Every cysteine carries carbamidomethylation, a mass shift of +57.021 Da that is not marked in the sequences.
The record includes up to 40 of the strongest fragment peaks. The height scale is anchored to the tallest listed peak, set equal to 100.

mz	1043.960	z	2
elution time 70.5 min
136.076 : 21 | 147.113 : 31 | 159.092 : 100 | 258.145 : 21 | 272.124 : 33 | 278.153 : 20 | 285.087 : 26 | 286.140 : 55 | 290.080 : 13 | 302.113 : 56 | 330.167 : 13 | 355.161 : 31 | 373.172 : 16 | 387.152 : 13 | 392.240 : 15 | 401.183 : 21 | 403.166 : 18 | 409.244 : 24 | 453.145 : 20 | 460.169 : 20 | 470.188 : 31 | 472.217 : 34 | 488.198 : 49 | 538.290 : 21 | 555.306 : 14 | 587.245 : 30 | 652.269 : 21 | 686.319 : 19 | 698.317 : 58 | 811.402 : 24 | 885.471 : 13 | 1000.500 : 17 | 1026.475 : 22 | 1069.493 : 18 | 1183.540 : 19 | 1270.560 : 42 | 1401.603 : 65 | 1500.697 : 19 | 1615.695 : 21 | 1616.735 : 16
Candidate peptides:
- DGIWDVMSNEELCEYVK (confidence 99%)
Backbone bonds with an ion: 12 of 16
From protein: Protein phosphatase 1B (PPM1B, O75688)
Position in protein: 243-259
Stretches of unproven order: D1-I3, Y15-V16
Peaks accounted for: y1 (147.113), y3 (409.244), y4 (538.290), y5 (698.317), y6 (811.402), y8 (1069.493), y9 (1183.540), y10 (1270.560), y11 (1401.603), y13 (1615.695), b3 (286.140), b4 (472.217), b5 (587.245), b6 (686.319), a3 (258.145), int(CE) (290.080), int(WD) (302.113), int(WDV) (401.183), int(ELC) (403.166), int(CEY) (453.145), int(SNEE) (460.169), imm(Y) (136.076), imm(W) (159.092)

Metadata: The biological source of the sample is Homo sapiens. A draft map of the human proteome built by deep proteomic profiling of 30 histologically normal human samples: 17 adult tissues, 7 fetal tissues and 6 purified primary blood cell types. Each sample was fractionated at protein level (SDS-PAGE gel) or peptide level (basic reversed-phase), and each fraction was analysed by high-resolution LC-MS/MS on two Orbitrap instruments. Recorded for this sample: clinical group: histologically normal; time: adult; material: monocytes; extract: basic reversed-phase peptide fractionation; method: basic reversed-phase fractionation, LTQ Orbitrap Elite; fraction: 08. The method of fragmentation was HCD.